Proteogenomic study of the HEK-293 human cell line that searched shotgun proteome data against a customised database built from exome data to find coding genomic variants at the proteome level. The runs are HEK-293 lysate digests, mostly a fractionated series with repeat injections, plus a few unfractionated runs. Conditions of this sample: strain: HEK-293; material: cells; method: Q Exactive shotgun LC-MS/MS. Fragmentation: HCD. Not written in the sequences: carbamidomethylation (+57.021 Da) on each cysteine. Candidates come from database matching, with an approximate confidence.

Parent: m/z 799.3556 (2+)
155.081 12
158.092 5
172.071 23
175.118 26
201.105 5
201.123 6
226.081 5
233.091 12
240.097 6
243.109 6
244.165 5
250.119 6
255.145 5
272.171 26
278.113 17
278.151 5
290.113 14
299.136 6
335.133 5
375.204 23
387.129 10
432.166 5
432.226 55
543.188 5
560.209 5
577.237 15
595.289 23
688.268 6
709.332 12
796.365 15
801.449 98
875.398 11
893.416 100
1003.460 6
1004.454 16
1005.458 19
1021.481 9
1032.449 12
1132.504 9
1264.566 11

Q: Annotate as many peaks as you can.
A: 155.081 int(GP), 172.071 b2, 243.109 int(NQ), 250.119 int(NY-CO), 278.113 int(NY), 278.151 y2, 299.136 int(PSN), 335.133 b3, 375.204 y3, 432.226 y4, 560.209 b5-NH3, 577.237 b5, 595.289 y5, 688.268 b6-NH3, 709.332 y6, 796.365 y7, 875.398 y8-H2O, 893.416 y8, 1003.460 y9-H2O, 1004.454 y9-NH3, 1005.458 y9-NH3 M+1, 1021.481 y9, 1132.504 y10-NH3

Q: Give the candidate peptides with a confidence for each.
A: GNYNQQPSNYGPMK (0.99)

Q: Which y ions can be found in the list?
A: y2, y3, y4, y5, y6, y7, y8 and y9.

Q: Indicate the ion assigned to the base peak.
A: m/z 893.416 corresponds to y8, i.e. the last 8 residues (PSNYGPMK), charge 1+.